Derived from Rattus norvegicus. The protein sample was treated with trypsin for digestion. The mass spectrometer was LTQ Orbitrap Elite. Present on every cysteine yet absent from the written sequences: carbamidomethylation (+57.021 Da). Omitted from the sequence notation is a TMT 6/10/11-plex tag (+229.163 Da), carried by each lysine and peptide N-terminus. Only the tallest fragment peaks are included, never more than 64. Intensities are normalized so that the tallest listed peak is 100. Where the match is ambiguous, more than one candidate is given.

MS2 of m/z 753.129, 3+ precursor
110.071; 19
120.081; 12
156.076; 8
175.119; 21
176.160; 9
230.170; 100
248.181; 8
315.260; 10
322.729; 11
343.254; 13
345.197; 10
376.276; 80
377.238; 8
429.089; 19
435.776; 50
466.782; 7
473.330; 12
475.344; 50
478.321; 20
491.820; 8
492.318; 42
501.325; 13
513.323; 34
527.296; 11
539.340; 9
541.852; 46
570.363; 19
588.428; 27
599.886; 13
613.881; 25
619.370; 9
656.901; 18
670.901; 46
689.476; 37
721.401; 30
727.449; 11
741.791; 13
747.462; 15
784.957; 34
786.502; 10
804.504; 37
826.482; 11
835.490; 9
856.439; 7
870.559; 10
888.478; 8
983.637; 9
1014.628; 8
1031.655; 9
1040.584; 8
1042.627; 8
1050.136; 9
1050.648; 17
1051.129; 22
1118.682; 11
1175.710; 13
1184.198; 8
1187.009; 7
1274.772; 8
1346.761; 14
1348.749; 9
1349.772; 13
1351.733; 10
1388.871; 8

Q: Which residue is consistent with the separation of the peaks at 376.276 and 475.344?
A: Between the peaks lies a gap of 99.068, matching valine (V), for which the residue mass is 99.068.

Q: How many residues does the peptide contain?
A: 15 residues in total.

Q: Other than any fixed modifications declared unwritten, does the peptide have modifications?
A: No, there is none to report.

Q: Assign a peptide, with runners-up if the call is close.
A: GKPEIVGSNLDTLVK
Est. probability: 0.99

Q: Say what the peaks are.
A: 230.170 [cleaved tag]; 322.729 [b2^2+]; 376.276 [y1]; 435.776 [b4^2+]; 475.344 [y2]; 492.318 [b5^2+]; 541.852 [b6^2+]; 570.363 [b7^2+]; 588.428 [y3]; 613.881 [b8^2+]; 670.901 [b9^2+]; 689.476 [y4]; 727.449 [b10^2+]; 784.957 [b11^2+]; 804.504 [y5]; 826.482 [b12-18^2+]; 983.637 [b5]

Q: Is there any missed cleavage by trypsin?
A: No.

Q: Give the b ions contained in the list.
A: b2, b4, b5, b6, b7, b8, b9, b10 and b11.

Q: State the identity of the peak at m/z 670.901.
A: m/z 670.901: b9^2+, the first 9 residues (GKPEIVGSN), charge 2+.

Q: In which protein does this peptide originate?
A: Condensin complex subunit 1 (Ncapd2, A6ILS7), residues 774 to 788.